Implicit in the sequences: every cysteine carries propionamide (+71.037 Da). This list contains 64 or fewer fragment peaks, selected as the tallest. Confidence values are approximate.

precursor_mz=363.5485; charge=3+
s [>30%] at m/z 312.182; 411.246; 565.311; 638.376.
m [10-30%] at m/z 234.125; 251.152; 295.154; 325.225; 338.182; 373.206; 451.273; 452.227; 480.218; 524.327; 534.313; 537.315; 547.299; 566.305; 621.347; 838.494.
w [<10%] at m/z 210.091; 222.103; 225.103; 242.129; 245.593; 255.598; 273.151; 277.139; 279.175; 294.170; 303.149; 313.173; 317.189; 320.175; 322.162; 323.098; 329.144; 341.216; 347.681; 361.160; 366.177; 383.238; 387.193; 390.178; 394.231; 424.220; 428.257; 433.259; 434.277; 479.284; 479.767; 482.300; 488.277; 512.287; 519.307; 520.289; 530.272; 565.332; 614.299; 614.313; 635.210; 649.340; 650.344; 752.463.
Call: LHSLNIVHR
Probability correct: 99%
Modifications: none; Elemental formula: C48H81N17O12; Error: -1.3 ppm; Bonds covered: 7 of 8; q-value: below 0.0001; Observed mass: 1087.624 Da; Cleavage: one end was not made by the enzyme; Order not fixed by the main ion series: H8-R9
Fragment assignments:
mz,ion
411.246,y3
312.182,y2
565.311,b5
638.376,y5
251.152,b2
537.315,a5
838.494,y7
338.182,b3
524.327,y4
452.227,int. HSLN
547.299,b5-18
451.273,b4
621.347,y5-17
295.154,y2-17
294.170,y2-18
433.259,b4-18
320.175,b3-18
479.767,y8-17(2+)
488.277,y8(2+)

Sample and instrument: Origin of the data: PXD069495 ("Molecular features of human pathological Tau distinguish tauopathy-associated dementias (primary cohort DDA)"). organism=Homo sapiens. Digestion of the proteins employed trypsin. What were the spectra measured on? timsTOF Pro.